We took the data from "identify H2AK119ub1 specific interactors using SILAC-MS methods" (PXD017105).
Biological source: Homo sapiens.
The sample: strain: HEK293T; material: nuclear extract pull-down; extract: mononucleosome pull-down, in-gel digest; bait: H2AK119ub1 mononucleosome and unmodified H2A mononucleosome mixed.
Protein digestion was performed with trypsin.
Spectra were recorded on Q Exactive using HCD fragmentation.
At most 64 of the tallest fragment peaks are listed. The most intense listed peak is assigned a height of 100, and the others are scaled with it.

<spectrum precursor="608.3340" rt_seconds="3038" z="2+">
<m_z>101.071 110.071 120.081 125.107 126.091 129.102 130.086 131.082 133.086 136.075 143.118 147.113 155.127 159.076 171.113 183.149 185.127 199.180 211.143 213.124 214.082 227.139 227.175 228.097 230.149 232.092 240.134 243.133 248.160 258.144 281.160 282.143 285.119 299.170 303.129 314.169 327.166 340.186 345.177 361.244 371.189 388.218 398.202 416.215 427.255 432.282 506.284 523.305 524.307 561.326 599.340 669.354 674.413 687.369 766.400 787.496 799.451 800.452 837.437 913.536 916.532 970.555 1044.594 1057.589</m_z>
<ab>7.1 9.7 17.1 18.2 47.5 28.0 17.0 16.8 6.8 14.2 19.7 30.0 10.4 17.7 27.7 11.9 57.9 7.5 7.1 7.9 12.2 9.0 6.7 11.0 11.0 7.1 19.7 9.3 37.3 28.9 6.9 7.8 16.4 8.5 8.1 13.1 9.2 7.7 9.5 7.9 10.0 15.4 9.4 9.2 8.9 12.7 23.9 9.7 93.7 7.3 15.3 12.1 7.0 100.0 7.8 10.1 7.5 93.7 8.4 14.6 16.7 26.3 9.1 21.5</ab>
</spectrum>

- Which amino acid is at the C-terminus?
  It is arginine (R).

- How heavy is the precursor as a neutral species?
  1214.653 Da = 2 × (m/z − 1.00728).

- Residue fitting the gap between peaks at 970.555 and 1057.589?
  The distance between the peaks is 87.034, which fits the residue mass of serine (S), 87.032.

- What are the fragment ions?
  131.082: a_2, 136.075: immonium Y, 143.118: internal GL-CO, 159.076: b_2, 171.113: internal GL, 183.149: internal PL-CO, 185.127: y_1, 199.180: internal LL-CO, 211.143: internal PL, 214.082: internal SSG-H2O, 227.175: internal LL, 228.097: b_3-H2O, 232.092: internal SSG, 240.134: internal SGL-H2O, 243.133: internal LE, 258.144: internal SGL, 285.119: b_4-H2O, 303.129: b_4, 314.169: y_2, 340.186: internal PLE, 345.177: internal SSGL, 388.218: a_5, 398.202: b_5-H2O, 416.215: b_5, 427.255: y_3, 524.307: y_4, 669.354: y_5-H2O, 687.369: y_5, 800.452: y_6, 913.536: y_7, 970.555: y_8, 1057.589: y_9

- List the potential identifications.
  ASSGLLYPLER(+10), probability 99%

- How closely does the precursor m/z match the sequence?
  The error is 0.0 ppm relative to the theoretical m/z of 608.3340.

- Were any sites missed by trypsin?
  None present.

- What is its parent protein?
  FACT complex subunit SSRP1 (SSRP1, Q08945), residues 347 to 357.

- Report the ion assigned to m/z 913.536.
  It is y_7 at m/z 913.536: the last 7 residues (LLYPLER), charge 1+.